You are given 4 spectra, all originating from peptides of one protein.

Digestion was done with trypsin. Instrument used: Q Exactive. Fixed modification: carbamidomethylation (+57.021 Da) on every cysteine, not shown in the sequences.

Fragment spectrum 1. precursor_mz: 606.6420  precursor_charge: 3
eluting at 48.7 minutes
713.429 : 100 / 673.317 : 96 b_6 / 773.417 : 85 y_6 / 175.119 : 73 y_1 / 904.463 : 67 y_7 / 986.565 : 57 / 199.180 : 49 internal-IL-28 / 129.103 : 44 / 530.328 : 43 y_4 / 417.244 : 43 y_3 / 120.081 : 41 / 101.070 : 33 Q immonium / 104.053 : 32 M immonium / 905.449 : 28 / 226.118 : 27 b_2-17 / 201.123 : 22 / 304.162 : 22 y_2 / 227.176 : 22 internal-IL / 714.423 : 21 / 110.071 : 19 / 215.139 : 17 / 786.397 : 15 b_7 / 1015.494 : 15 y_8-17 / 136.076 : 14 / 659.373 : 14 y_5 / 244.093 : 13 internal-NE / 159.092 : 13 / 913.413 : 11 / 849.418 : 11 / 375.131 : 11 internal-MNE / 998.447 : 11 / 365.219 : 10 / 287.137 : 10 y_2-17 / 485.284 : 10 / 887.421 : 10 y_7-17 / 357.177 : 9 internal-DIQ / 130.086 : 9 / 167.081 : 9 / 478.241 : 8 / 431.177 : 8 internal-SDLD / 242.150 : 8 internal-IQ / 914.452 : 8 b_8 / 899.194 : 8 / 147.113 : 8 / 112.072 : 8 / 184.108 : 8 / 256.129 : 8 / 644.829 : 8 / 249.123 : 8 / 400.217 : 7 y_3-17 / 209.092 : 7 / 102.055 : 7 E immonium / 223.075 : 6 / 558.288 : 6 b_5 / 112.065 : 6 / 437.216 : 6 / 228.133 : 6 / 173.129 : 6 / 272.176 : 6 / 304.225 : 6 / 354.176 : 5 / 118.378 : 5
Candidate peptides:
  NKSDLDIQMNEILER 98%

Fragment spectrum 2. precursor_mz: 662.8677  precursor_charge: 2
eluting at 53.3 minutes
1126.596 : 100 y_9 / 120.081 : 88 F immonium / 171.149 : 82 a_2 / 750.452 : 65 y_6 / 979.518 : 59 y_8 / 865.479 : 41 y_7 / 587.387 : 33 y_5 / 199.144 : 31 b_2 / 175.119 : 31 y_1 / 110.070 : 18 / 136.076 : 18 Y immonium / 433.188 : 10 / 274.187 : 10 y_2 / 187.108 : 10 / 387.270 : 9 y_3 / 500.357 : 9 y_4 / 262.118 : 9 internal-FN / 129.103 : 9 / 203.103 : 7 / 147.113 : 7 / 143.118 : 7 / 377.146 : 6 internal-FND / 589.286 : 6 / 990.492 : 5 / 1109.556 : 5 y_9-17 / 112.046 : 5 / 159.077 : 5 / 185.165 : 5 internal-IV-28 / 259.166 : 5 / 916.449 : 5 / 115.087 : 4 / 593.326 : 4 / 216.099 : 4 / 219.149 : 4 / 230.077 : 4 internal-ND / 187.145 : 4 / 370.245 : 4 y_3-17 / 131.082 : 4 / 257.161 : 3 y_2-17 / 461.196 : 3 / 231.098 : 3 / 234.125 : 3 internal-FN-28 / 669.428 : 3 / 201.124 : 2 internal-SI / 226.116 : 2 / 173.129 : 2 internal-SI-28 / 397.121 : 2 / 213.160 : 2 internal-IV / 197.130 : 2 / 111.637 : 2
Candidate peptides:
  VVFNDYSIIVR 99%

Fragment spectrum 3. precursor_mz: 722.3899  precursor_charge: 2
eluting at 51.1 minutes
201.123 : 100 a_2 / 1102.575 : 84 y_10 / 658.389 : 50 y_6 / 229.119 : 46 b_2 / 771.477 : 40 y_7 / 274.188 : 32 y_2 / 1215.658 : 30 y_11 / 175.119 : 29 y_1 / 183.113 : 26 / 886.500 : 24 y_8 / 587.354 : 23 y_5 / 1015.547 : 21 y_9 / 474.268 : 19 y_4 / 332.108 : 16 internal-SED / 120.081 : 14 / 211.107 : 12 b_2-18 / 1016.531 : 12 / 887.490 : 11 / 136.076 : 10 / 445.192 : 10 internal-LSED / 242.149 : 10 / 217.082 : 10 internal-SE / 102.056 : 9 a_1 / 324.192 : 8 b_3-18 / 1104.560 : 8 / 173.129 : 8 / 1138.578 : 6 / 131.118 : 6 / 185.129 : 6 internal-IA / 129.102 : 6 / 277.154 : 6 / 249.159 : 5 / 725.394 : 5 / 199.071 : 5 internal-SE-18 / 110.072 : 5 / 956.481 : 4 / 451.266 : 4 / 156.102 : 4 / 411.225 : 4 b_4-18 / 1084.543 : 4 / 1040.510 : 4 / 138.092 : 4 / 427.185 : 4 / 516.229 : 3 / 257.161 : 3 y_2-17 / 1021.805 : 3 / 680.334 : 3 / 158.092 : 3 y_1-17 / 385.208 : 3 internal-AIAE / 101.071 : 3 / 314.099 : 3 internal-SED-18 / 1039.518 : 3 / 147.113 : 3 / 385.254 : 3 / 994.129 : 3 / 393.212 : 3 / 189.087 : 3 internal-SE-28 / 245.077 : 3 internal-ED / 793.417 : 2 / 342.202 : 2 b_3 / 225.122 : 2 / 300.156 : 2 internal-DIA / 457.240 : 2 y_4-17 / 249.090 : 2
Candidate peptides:
  EVLSEDIAIAEVR 99%

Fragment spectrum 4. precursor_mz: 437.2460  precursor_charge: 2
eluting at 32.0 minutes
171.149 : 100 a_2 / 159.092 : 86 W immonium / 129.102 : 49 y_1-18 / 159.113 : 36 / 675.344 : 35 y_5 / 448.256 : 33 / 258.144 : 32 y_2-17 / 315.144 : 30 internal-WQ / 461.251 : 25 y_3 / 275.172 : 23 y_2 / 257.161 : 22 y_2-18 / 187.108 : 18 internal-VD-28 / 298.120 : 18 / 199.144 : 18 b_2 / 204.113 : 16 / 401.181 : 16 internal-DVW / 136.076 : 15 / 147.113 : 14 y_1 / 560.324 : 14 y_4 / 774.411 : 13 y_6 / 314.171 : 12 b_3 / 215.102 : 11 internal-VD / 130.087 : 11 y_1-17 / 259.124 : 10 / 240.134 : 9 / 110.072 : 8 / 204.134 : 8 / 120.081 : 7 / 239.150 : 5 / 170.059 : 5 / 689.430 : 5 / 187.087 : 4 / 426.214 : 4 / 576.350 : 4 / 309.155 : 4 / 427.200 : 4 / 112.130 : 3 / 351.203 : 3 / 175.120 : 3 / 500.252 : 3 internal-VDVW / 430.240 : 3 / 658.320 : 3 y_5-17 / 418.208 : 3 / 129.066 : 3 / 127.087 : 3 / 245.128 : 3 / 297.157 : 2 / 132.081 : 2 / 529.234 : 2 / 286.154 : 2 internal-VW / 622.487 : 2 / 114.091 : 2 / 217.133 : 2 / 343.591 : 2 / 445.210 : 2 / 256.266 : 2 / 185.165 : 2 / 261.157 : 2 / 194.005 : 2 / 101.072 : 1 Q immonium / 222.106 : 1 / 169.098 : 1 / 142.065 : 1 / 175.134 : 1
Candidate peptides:
  VVDVWQK 99%

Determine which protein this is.
DNA-directed RNA polymerase subunit beta' (rpoC, S5ZS96, Treponema pedis).

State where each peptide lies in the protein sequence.
VVDVWQK (662-668), VVFNDYSIIVR (919-929), EVLSEDIAIAEVR (990-1002), NKSDLDIQMNEILER (1384-1398).

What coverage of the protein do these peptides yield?
46 of its 1424 residues (3%).